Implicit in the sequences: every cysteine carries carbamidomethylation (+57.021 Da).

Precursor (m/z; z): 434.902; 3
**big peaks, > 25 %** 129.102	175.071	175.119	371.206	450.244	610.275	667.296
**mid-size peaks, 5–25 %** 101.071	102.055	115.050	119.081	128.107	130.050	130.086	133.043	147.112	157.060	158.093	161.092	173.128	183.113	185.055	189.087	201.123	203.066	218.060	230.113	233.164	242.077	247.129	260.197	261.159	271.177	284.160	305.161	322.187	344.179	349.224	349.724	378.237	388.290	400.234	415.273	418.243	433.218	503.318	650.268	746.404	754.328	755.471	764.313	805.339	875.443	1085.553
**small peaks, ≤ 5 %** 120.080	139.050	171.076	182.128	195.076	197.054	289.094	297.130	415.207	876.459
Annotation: imm. Q 101.071; imm. E 102.055; y1-H2O 129.102; y1-NH3 130.086; y1 147.112; a2 173.128; b2-H2O 183.113; b2 201.123; y2 260.197; y3 388.290; y4 503.318; y6 746.404; y7 875.443; y9-NH3 1085.553
Ranking:
1) VTQVENEDKLK (confidence 0.90)
Calculated mass: 1301.6827 Da
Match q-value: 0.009
Residues whose order the peaks leave open: V1-T2, Q3-V4, N6-E7
Likely co-fragmented peptide: DSGCQFR/2 at m/z 435.18, with y1 175.119; b2 203.066; y2 322.187; y3 450.244; y4 610.275; y5 667.296; y6 754.328

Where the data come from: Digested with trypsin. The measurements were made on Orbitrap Fusion Lumos.